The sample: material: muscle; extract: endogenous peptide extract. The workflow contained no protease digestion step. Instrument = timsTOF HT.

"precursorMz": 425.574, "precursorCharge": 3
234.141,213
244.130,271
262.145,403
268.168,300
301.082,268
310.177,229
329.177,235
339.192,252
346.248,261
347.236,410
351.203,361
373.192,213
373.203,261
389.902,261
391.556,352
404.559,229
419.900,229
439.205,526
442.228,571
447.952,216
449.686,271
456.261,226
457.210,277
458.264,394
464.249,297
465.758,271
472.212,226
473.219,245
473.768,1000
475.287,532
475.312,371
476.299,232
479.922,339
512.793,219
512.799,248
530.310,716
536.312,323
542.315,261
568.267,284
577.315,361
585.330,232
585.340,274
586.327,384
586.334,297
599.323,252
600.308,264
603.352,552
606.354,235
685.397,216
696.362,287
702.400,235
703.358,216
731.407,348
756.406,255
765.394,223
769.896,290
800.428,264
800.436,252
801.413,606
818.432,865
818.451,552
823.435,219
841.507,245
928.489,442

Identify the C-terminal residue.
Serine (S).

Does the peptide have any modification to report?
No, none.

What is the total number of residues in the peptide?
It contains 12 residues.

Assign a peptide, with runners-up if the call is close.
SQLKSQGAQLKS (confidence 99%)

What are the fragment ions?
234.141 y(2), 329.177 b(3), 347.236 y(3), 419.900 parent-NH3 3+, 458.264 y(4)-NH3, 473.768 y(9) 2+, 475.287 y(4), 530.310 y(10) 2+, 585.340 b(11) 2+, 586.327 y(6)-NH3, 603.352 y(6), 731.407 y(7), 800.428 b(8), 801.413 y(8)-NH3, 818.432 y(8), 928.489 b(9)